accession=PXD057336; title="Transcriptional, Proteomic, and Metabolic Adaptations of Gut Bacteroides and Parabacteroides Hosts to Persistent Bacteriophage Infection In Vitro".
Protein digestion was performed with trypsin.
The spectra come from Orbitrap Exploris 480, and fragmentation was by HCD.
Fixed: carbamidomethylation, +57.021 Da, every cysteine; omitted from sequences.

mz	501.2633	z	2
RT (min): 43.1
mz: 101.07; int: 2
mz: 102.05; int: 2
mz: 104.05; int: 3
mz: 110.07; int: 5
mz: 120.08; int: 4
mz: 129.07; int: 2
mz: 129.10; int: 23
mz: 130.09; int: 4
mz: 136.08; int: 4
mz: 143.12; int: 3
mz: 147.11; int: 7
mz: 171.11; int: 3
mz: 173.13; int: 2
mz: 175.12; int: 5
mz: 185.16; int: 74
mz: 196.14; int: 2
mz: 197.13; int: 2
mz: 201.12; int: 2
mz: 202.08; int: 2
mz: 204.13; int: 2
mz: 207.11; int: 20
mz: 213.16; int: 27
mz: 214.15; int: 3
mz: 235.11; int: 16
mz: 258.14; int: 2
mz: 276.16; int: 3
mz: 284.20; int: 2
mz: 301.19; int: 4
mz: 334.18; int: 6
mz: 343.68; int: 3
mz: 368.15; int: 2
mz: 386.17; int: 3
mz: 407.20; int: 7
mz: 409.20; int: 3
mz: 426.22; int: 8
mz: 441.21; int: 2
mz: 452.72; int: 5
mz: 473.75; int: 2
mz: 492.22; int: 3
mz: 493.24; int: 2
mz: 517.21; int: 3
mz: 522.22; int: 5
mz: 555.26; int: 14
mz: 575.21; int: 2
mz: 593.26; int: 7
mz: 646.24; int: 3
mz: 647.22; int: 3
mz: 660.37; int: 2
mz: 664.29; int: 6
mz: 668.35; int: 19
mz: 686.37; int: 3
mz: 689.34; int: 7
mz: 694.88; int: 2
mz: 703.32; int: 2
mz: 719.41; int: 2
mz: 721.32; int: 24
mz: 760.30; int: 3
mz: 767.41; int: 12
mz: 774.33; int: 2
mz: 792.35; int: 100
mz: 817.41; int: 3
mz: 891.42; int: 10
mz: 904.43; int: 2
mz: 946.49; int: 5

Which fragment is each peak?
102.05: imm E
110.07: imm H
120.08: imm F
175.12: y1
207.11: a2
235.11: b2
334.18: b3
426.22: y4
555.26: y5
668.35: y6
767.41: y7

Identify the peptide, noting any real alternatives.
SFVIEGGHR
ID confidence: almost certain